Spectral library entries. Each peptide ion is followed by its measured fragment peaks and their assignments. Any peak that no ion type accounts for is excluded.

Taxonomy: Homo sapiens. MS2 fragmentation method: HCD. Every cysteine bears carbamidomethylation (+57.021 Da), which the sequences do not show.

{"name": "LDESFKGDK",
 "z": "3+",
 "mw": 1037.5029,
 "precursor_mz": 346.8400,
 "m_z": [120.082, 129.103, 130.087, 147.114, 201.124, 229.119, 244.128, 262.140, 297.667, 301.152, 314.100, 319.163, 332.111, 332.178, 341.185, 396.699, 405.706, 429.247, 447.255, 454.212, 463.219, 594.324, 663.349, 681.360],
 "RelativeIntensity": [24.0, 63.3, 24.5, 20.2, 24.4, 18.3, 3.0, 4.1, 3.2, 5.7, 13.4, 49.8, 6.8, 2.8, 17.4, 37.3, 13.4, 3.5, 19.6, 6.7, 54.1, 29.3, 4.5, 100.0],
 "ion": ["Imm-F", "y1-H2O", "y1-NH3", "y1", "a2", "b2", "y2-H2O", "y2", "y5++", "y3-H2O", "DES-H2O internal", "y3", "DES internal", "y6-H2O++", "y6++", "y7-H2O++", "y7++", "y4-H2O", "y4", "y8-H2O++", "y8++", "y5", "y6-H2O", "y6"]}
Chance of being right: 0.90

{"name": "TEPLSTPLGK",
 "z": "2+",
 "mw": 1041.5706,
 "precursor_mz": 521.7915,
 "m_z": [129.103, 147.113, 183.149, 186.124, 203.103, 204.135, 211.144, 231.098, 280.166, 298.176, 317.219, 396.261, 397.743, 399.224, 406.748, 414.271, 515.318, 584.341, 602.351, 609.366, 697.431, 715.435, 794.478, 812.488],
 "RelativeIntensity": [3.1, 3.3, 34.8, 2.1, 59.8, 10.0, 18.1, 29.4, 1.1, 2.2, 2.6, 3.7, 7.9, 5.3, 100.0, 43.5, 8.5, 3.5, 58.4, 2.0, 2.0, 27.9, 4.3, 78.1],
 "ion": ["y1-H2O", "y1", "PL-CO internal", "y2-H2O", "a2", "y2", "PL internal", "b2", "PLS-H2O internal", "PLS internal", "y3", "y4-H2O", "y8-H2O++", "PLST internal", "y8++", "y4", "y5", "y6-H2O", "y6", "PLSTPL internal", "y7-H2O", "y7", "y8-H2O", "y8"]}
Chance of being right: 0.99